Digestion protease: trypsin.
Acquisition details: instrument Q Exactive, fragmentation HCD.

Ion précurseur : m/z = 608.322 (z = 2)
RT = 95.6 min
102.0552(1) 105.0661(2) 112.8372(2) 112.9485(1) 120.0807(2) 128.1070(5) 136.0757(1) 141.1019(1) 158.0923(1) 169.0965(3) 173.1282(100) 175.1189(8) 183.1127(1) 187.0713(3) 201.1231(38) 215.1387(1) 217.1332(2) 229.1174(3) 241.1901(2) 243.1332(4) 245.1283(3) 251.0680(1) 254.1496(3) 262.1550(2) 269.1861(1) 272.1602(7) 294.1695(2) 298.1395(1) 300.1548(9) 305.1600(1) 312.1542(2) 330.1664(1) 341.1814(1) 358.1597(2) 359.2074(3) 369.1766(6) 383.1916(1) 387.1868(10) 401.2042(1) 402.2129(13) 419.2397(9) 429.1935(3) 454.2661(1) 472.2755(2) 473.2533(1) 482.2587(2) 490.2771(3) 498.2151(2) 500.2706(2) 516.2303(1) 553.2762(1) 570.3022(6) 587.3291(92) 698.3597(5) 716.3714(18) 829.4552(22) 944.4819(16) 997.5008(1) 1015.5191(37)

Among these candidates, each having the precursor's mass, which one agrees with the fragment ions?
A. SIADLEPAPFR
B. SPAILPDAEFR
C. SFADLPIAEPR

A, namely SIADLEPAPFR.

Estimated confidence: almost certain, 99%
Peaks accounted for:
m/z 102.0552: Imm-E
m/z 120.0807: Imm-F
m/z 141.1019: int PA-CO
m/z 158.0923: y1-NH3
m/z 169.0965: int PA
m/z 173.1282: a2
m/z 175.1189: y1
m/z 183.1127: b2-H2O
m/z 187.0713: int AD
m/z 201.1231: b2
m/z 215.1387: int LE-CO
m/z 217.1332: int PF-CO
m/z 229.1174: int DL
m/z 243.1332: int LE
m/z 245.1283: int PF
m/z 254.1496: b3-H2O
m/z 272.1602: b3
m/z 294.1695: y5^2
m/z 298.1395: int EPA
m/z 300.1548: int IAD
m/z 305.1600: y2-NH3
m/z 358.1597: int DLE
m/z 369.1766: b4-H2O
m/z 387.1868: b4
m/z 402.2129: y3-NH3
m/z 419.2397: y3
m/z 472.2755: a5
m/z 473.2533: y4-NH3
m/z 482.2587: b5-H2O
m/z 490.2771: y4
m/z 500.2706: b5
m/z 570.3022: y5-NH3
m/z 587.3291: y5
m/z 698.3597: y6-H2O
m/z 716.3714: y6
m/z 829.4552: y7
m/z 944.4819: y8
m/z 997.5008: y9-H2O
m/z 1015.5191: y9